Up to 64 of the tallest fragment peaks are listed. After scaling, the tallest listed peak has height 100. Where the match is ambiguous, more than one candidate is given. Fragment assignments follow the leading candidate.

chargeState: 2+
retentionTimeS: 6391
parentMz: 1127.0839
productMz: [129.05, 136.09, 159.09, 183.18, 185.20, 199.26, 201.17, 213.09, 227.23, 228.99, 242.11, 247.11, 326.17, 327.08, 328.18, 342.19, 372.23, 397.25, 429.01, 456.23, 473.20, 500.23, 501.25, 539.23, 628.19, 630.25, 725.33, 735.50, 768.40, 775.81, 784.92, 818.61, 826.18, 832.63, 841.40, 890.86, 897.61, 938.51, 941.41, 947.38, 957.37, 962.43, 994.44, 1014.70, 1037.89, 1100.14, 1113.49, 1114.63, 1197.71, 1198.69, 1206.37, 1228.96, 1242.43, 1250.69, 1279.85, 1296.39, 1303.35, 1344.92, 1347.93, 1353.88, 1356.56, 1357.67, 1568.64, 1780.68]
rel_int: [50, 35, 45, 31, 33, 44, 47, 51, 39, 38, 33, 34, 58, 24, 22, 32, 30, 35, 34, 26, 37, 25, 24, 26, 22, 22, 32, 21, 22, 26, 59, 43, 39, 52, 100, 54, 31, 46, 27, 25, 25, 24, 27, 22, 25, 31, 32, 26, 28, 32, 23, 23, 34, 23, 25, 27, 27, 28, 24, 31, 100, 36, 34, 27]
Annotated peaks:
  247.11 y2
  372.23 b4
  456.23 y4-NH3
  473.20 y4
  630.25 b6
  775.81 b14-H2O++
  784.92 b14++
  841.40 b15++
  890.86 b16++
  897.61 y8
  941.41 y16++
  947.38 b17++
  957.37 b9
  994.44 y9-NH3
  1113.49 b10
  1114.63 b10 M+1
  1242.43 b11
  1356.56 b12
  1357.67 b12 M+1
  1568.64 b14
  1780.68 b16
Hits:
* GDQAEETILRENPDLVLLDI, probability 0.99
Theoretical neutral mass: 2252.1536 Da
Mass error: -0.2 ppm
Share of listed intensity explained: 37%
Bonds covered: 11 of 19
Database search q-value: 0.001
Neutral mass: 2252.153 Da
Specificity: one end was not made by the enzyme
Stretches of unproven order: G1-A4, T7-L9, P13-D14, D19-I20

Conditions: Peptides were generated by digestion with trypsin. Instrument: Orbitrap Fusion; fragmentation: HCD. The fragment scans are low resolution (about ±0.5 m/z).